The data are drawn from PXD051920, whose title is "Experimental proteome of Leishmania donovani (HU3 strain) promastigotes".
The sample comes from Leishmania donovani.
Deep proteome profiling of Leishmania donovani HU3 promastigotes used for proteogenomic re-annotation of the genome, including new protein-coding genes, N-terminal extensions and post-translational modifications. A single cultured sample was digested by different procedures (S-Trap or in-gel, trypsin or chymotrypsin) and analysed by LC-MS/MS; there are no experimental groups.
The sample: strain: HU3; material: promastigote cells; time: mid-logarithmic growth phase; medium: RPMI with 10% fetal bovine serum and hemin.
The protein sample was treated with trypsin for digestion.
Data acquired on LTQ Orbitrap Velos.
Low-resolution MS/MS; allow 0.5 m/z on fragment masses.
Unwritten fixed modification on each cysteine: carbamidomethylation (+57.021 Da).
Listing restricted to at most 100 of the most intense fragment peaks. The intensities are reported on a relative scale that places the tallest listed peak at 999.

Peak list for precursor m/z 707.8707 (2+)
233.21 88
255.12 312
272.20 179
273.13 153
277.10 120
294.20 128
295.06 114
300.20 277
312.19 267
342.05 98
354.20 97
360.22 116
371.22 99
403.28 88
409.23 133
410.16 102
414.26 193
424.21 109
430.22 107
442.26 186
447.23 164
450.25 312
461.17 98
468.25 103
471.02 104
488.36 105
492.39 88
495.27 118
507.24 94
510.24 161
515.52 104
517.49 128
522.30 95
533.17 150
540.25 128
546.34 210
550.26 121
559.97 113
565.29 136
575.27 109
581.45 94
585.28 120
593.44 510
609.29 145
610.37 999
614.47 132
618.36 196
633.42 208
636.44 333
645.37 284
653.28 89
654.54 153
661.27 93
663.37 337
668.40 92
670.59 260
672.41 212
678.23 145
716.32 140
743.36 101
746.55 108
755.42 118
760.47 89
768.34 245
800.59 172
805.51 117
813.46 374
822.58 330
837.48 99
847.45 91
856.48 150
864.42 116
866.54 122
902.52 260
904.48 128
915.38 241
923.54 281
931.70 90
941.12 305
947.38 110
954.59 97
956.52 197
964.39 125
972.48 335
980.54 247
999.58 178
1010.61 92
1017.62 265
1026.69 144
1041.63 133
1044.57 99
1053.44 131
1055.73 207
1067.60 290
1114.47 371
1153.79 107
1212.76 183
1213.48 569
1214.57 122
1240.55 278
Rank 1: ALYGSTLVCGFAR
Conf.: 0.90
Could also be: n/a
PTMs: only the fixed ones
Calculated mass: 1413.7075 Da
Error: +13.7 ppm
Bond coverage: 7 of 12
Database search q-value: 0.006
Precursor neutral mass: 1413.727 Da
Residues the ladder does not order: A1-Y3, L7-V8, G10-A12
Fragment matches: y4 = 450.25 | y5 = 610.37 | y7 = 822.58 | y8 = 923.54 | y9 = 1010.61 | y10 = 1067.60 | b5 = 492.39 | b6 = 593.44 | b8 = 805.51 | b12 = 1240.55 | b6-H2O = 575.27